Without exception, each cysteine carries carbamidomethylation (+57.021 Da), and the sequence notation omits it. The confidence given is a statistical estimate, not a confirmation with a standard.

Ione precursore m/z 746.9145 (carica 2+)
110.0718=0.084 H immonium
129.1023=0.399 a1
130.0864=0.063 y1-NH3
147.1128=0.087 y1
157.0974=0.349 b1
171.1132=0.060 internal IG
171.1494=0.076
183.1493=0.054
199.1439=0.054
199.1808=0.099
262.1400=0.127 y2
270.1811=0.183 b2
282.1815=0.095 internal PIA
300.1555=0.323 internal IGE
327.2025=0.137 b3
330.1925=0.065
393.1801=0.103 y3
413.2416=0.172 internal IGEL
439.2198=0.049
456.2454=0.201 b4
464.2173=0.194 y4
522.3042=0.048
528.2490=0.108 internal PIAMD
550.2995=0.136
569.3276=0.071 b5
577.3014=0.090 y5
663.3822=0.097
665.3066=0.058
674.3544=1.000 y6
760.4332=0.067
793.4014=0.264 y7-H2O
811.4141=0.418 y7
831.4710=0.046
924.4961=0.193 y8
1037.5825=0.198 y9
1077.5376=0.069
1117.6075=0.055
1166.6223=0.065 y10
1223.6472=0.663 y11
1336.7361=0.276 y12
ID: (+43.01)-IIGELIHPIAMDK
Confidence: 0.90
Elemental formula: C67H113N17O19S | Calculated mass: 1491.8119 Da | Matched intensity: 86% | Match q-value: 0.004 | Precursor neutral mass: 1491.814 Da | Order taken from the database: none

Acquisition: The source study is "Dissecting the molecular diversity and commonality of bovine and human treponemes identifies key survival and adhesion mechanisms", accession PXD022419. Conditions of this sample: organism: Treponema phagedenis; material: cell pellet. Protease: trypsin. Tandem mass spectra were obtained on Q Exactive.